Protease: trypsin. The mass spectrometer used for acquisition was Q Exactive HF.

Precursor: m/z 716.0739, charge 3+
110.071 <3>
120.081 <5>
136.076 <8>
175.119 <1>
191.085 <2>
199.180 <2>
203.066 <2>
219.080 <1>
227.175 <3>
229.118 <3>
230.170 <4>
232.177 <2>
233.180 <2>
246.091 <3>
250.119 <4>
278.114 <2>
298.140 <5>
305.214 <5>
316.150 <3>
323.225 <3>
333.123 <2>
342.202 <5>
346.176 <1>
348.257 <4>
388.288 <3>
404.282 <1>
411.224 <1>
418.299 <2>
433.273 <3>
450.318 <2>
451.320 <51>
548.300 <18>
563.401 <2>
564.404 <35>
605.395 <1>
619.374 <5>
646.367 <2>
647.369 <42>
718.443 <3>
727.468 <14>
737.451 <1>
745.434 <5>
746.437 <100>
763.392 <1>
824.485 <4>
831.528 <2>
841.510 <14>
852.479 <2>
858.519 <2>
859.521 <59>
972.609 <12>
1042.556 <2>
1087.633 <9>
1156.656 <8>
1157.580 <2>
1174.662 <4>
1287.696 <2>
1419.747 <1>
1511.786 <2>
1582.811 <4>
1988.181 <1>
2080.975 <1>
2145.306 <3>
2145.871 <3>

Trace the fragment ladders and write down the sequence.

The precursor is at m/z 716.0739, its charge is 3+, and its neutral mass is 2145.200 Da.

y series, reading in from the C-terminus, initial value water plus a proton (19.018):
y1 451.320: +432.302 = K(+304.21)
y2 564.404: +113.084 = L/I
y3 727.468: +163.064 = Y
y4 841.510: +114.042 = N
y 1287.696: +446.186 = a gap, not read here
From the final y ion to the whole peptide (MH+): 858.51 = a gap, not read here

We read the b series from the N-terminus, starting from a proton (1.007):
b1 433.273: +432.266 = Q with the terminal +304.21
b2 548.300: +115.027 = D
b3 647.369: +99.069 = V
b4 746.437: +99.068 = V
b5 859.521: +113.084 = L/I
b6 972.609: +113.088 = L/I
b7 1087.633: +115.024 = D
b8 1174.662: +87.029 = S
b10 1419.747: +245.085 = a gap that could be M + N
b11 1582.811: +163.064 = Y
From the last b ion up to MH+ less water: 545.39 = a gap that could be K(+304.21) + L/I

Joining the ladders at b 1174.662 and y 841.510: 131.04 = M

With a calculated mass of 2145.200 Da, [+304.2071]-QDVVILDSMNYIK[+304.2071] is the matched peptide. The steps do not tell L from I, so the letters chosen there are not shown by the ladders.

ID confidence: very strong, 99%
Peaks accounted for:
y1 451.320
y2 564.404
y3 727.468
y4 841.510
y8 1287.696
b1 433.273
b2 548.300
b3 647.369
b4 746.437
b5 859.521
b6 972.609
b7 1087.633
b8 1174.662
b10 1419.747
b11 1582.811
y4-NH3 824.485
y6-NH3 1042.556
y7-NH3 1157.580
b8-H2O 1156.656
a3 619.374
a4 718.443
a5 831.528
SM-CO internal 191.085
IL-CO internal 199.180
DS internal 203.066
SM internal 219.080
IL internal 227.175
LD internal 229.118
MN internal 246.091
NY-CO internal 250.119
NY internal 278.114
LDS-H2O internal 298.140
LDS internal 316.150
SMN internal 333.123
ILD internal 342.202
immonium Y 136.076
intact tag 305.214